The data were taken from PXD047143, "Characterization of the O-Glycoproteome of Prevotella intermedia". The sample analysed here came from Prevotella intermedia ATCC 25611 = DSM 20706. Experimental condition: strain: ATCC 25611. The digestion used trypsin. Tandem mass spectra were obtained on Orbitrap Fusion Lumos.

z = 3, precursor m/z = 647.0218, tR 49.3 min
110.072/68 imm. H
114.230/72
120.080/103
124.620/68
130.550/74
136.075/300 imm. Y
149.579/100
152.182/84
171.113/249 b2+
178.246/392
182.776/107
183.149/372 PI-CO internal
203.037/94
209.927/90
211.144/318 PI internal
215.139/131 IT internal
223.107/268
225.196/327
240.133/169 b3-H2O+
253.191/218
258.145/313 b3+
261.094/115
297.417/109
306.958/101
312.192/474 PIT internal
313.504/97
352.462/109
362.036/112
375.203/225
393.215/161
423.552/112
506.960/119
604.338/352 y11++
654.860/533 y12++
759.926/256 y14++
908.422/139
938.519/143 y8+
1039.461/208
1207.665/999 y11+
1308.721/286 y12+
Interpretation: LGSYPITPATDILHELAK - 90%
PTMs: none | Calculated mass: 1938.0462 Da | Error: -1.4 ppm | Backbone bonds with an ion: 6 of 17 | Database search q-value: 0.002 | Cleavage: one end was not made by the enzyme | Order taken from the database: L1-G2, P5-I6, P8-T10, D11-K18